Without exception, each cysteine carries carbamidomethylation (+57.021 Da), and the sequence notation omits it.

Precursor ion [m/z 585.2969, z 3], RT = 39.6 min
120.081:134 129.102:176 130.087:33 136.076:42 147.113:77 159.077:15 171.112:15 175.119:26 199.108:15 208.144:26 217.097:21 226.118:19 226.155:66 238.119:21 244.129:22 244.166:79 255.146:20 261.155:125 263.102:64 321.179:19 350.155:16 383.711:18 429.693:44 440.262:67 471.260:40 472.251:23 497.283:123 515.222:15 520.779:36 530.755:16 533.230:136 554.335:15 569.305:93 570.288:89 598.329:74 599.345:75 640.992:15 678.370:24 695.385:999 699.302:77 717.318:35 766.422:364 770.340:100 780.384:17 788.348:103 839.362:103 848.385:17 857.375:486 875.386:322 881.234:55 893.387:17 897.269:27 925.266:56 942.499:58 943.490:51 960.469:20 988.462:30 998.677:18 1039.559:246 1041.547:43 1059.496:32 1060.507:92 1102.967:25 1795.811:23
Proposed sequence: RSDSSPSASIAPTGPAPR (prob. 0.99)
Calculated monoisotopic mass: 1752.8755 Da
Precursor mass error: -3.8 ppm
Explained intensity: 59%
Backbone bonds with an ion: 10 of 17
Organism: Drosophila melanogaster
Residues whose order the peaks leave open: R1-S5, P6-S7, P15-P17
Explained peaks: 695.385 is y7 | 857.375 is b9-H2O | 766.422 is y8 | 875.386 is b9 | 533.230 is b5 | 497.283 is y5 | 788.348 is b8 | 770.340 is b8-H2O | 699.302 is b7-H2O | 598.329 is y6 | 440.262 is y4 | 717.318 is b7 | 1059.496 is b11 | 988.462 is b10 | 175.119 is y1 | 678.370 is y7-NH3 | 960.469 is a10 | 255.146 is y2-NH3 | 226.118 is int. GPA | 383.711 is y8²⁺ | 350.155 is b7-H2O²⁺ | 199.108 is int. PT | 159.077 is int. SA | 515.222 is b5-H2O | 171.112 is int. PT-CO

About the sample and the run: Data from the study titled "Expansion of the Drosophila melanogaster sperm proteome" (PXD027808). This sample is of Drosophila melanogaster origin. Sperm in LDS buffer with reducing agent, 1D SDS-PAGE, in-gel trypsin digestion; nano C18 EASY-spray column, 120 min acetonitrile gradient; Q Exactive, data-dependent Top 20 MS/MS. Conditions of this sample: strain: w1118; material: sperm from seminal vesicles; time: 7 days old; medium: cornmeal medium. Digestion protease: trypsin. Note that the instrument was Q Exactive.